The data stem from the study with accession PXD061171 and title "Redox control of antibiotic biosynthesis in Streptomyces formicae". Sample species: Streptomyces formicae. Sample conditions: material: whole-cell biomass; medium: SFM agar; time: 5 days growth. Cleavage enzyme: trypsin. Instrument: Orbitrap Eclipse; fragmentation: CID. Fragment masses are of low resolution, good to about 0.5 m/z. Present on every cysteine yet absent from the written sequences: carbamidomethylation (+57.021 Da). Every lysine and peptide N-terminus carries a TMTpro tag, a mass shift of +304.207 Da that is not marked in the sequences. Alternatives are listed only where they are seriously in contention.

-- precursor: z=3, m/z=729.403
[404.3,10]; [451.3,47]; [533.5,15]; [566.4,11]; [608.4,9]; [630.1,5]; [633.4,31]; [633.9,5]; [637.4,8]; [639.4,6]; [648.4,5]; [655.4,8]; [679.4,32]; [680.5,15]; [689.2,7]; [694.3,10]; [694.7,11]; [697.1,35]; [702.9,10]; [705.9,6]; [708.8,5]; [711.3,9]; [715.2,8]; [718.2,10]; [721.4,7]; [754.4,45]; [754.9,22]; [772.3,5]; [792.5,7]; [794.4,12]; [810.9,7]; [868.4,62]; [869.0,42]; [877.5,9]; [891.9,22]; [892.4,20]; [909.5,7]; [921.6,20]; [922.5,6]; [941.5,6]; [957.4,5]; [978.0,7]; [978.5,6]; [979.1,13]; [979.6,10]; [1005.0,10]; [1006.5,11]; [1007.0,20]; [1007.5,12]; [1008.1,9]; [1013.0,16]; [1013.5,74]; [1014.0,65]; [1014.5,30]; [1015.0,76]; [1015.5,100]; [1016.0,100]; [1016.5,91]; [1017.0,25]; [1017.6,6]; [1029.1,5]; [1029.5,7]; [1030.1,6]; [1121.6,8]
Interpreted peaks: 451.3 y1 +K | 566.4 y2 +D | 679.4 y3 +L | 794.4 y4 +D | 909.5 y5 +D | 533.5 y6 2+ +R | 633.4 y8 2+ +AE | 891.9 y13 2+ | 404.3 b1 +V | 608.4 b3 +GF | 721.4 b4 +L | 792.5 b5 +A | 921.6 b6 +E | 1121.6 b8 +AE | 639.4 b9 2+ +R | 697.1 b10 2+ +D | 754.4 b11 2+ +D | 810.9 b12 2+ +L | 868.4 b13 2+ +D | 680.5 y3 iso1 | 922.5 b6 iso1
Shortlist:
* VGFLAEAERDDLDK [0.99]
Molecular formula: C84[13C]14H158N20[15N]4O31 | Bonds covered: 11 of 13 | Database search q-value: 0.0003 | Protein match: NAD kinase (nadK, A0ABY3WWW8) | Position in protein: 112-125 | Taxon: Streptomyces formicae | Neutral mass: 2185.187 Da | Residues the ladder does not order: G2-F3, A7-E8